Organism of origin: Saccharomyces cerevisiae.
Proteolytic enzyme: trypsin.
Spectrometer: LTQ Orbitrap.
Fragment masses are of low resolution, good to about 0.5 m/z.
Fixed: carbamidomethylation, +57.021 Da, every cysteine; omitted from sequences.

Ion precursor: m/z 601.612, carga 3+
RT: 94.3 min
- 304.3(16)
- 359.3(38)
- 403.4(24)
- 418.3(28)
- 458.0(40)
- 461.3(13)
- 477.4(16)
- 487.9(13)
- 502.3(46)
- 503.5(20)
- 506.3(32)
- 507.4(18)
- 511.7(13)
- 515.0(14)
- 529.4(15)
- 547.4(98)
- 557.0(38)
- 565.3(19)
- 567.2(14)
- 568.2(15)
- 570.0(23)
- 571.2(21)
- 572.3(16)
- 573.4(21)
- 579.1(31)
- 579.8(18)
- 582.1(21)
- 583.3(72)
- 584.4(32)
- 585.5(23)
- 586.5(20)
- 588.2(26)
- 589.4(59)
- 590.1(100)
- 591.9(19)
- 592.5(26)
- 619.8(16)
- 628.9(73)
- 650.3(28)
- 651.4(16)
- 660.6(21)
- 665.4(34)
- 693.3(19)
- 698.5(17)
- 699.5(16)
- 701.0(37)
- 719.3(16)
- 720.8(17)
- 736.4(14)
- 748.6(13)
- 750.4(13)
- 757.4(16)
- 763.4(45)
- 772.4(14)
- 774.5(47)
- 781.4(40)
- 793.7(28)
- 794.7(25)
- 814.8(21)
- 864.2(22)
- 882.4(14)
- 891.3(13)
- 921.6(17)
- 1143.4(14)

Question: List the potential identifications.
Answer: CVTFAAMTFNIENER
P(correct): 99%

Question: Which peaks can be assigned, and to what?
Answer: {"547.4": "y4+", "628.9": "b11++", "774.5": "y6+", "763.4": "b7-H2O+ or y13-H2O++", "781.4": "b7+", "506.3": "b9-H2O++", "418.3": "y3+", "650.3": "b6+", "693.3": "b12++", "921.6": "y7+", "304.3": "y2+", "757.4": "y6-NH3+", "882.4": "b8+", "772.4": "y13++", "750.4": "b13++", "461.3": "y7++"}

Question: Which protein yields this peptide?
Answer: Glucose-6-phosphate 1-dehydrogenase (ZWF1, P11412), residues 317 to 331.

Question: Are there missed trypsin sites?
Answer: No missed sites.

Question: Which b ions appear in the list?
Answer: b6, b7, b8, b11, b12 and b13.

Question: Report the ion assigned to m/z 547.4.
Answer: What appears at m/z 547.4 is y4+, namely the last 4 residues (ENER), charge 1+.